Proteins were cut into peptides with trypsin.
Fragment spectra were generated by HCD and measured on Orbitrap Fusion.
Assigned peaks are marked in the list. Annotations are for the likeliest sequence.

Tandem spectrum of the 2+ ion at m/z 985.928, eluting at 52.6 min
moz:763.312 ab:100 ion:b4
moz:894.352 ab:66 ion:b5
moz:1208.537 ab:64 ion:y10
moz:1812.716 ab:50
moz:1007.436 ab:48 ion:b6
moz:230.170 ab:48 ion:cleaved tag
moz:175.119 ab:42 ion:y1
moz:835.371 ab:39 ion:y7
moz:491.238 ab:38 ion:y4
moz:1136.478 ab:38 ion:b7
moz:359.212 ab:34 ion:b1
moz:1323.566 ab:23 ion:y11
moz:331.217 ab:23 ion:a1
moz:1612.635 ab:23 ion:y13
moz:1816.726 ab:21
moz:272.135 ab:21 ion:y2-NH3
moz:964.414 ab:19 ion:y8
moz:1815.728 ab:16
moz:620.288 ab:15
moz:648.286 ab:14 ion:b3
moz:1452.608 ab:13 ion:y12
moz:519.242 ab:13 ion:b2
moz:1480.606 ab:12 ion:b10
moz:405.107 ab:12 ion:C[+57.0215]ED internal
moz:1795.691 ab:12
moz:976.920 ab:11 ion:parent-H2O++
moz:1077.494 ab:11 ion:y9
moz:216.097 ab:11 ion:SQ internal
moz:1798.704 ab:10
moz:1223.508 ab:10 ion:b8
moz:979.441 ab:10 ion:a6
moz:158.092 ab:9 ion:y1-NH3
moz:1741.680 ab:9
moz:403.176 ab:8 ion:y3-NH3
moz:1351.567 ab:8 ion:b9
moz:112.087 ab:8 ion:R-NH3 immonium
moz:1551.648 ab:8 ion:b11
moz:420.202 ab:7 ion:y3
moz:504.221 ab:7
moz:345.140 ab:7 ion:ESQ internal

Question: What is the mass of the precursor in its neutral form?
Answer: Multiplying (m/z − 1.00728) by 2 gives a neutral mass of 1969.841 Da.

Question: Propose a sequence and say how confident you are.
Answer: [+229.1629]-EC[+57.0215]EDMIESQEAMNR - 99%

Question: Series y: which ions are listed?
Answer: y1, y3, y4, y7, y8, y9, y10, y11, y12 and y13.

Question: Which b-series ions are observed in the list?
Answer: b1, b2, b3, b4, b5, b6, b7, b8, b9, b10 and b11.

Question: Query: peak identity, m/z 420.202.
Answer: m/z 420.202 is assigned as y3, that is, the last 3 residues (MNR), charge 1+.